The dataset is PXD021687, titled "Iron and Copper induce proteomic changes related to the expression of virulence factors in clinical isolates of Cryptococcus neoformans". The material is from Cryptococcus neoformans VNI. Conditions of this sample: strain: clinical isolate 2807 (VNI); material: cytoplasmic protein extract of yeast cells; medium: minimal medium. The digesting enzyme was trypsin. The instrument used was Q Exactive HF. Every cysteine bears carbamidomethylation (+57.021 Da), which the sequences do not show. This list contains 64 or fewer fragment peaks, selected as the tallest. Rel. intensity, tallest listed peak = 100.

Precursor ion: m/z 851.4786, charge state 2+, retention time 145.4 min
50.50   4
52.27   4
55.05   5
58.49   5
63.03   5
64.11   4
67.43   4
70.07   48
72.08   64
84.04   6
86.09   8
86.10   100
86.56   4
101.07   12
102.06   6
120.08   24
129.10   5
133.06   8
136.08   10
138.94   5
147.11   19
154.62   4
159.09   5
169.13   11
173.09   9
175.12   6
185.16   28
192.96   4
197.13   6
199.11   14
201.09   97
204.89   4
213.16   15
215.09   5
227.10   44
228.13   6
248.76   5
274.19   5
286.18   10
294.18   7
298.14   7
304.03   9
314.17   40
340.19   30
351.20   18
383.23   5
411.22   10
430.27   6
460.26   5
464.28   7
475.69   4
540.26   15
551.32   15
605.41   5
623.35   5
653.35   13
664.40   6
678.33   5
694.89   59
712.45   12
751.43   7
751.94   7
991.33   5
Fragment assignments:
70.07 imm. P
84.04 imm. E-H2O
86.10 imm. L/I
102.06 imm. E
120.08 imm. F
129.10 y1-H2O
147.11 y1
173.09 a2
199.11 internal PE-CO
201.09 b2
227.10 internal PE
228.13 internal NL
286.18 a3
294.18 y2
314.17 b3
340.19 internal ELP
351.20 y3
383.23 a4
411.22 b4
464.28 y4
540.26 b5
551.32 y5
653.35 b6
664.40 y6
694.89 y13++
751.43 y14++
751.94 y14++ 13C
Matches:
1. AELPEIASNLLSLGFK (near certain, 99%)
PTMs: none
Calculated mass: 1700.9349 Da
Bonds covered: 11 of 15
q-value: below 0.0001
Source protein: Ammonium-dependent carbamoyl phosphate synthetase (CNAG_06112, J9VY44)
Protein's organism: Cryptococcus neoformans
Observed mass: 1700.943 Da
Residues whose order the peaks leave open: A1-E2, A7-L10